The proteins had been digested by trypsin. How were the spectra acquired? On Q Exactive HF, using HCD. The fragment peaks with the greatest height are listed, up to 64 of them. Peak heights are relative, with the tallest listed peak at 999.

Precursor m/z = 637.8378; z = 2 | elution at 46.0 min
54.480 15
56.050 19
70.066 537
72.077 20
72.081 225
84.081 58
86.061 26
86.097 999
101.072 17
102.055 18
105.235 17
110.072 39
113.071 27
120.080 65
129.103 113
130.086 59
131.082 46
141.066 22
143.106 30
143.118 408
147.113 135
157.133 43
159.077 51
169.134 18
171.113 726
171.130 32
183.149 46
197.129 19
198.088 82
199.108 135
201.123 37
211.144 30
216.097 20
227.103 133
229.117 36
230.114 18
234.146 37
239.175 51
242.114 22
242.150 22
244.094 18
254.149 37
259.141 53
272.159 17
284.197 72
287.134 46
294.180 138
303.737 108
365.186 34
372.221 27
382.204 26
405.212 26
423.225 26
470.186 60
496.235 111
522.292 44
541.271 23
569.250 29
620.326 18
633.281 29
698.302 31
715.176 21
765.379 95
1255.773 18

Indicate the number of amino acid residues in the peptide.
Residues: 12.

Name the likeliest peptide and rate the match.
AVLPEGGEVEFK
Reliability: confident, 99%

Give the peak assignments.
147.113 -> y1, 294.180 -> y2, 423.225 -> y3, 522.292 -> y4, 765.379 -> y7, 496.235 -> y9^2, 171.113 -> b2, 284.197 -> b3, 129.103 -> y1-18, 130.086 -> y1-17, 405.212 -> y3-18, 143.118 -> a2, 183.149 -> internal LP-28, 199.108 -> internal PE-28, 201.123 -> internal EV-28, 211.144 -> internal LP, 227.103 -> internal PE, 229.117 -> internal EV, 244.094 -> internal EGG, 470.186 -> internal PEGGE, 70.066 -> Imm-P, 72.081 -> Imm-V, 84.081 -> Imm-K-17, 86.097 -> Imm-L/I, 102.055 -> Imm-E, 120.080 -> Imm-F
Probable co-eluting peptide: GTGALLEHMMSK [z=2] - 159.077 -> b2, 216.097 -> b3, 234.146 -> y2, 287.134 -> b4, 365.186 -> y3, 633.281 -> y5